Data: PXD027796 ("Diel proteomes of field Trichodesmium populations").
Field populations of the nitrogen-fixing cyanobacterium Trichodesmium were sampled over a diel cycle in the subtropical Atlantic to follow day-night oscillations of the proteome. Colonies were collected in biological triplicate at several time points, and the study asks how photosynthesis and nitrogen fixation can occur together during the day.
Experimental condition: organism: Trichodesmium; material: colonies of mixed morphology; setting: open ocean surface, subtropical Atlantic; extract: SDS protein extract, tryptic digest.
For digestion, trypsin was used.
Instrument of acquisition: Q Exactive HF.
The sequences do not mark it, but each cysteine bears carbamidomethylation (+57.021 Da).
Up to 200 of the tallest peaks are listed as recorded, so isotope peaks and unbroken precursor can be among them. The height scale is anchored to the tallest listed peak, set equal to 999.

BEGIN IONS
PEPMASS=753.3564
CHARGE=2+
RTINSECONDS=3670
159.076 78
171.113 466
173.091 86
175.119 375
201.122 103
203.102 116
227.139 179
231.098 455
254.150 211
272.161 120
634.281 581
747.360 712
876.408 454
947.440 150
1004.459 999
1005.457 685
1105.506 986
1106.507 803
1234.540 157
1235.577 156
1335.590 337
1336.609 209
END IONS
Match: AVTETGAELSNEER [high]
Modifications: none
Calculated mass: 1504.7005 Da
Error: -1.5 ppm
Share of listed intensity explained: 93%
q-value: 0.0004
Precursor neutral mass: 1504.698 Da
Stretches of unproven order: A1-V2, S10-E13
Fragment ions:
y1	175.119
y5	634.281
y6	747.360
y7	876.408
y8	947.440
y9	1004.459
y10	1105.506
y11	1234.540
y12	1335.590
b2	171.113
b3	272.161
b3-H2O	254.150
int TG	159.076
int VT	201.122
int TE-CO	203.102
int TE	231.098
y9+i	1005.457
y10+i	1106.507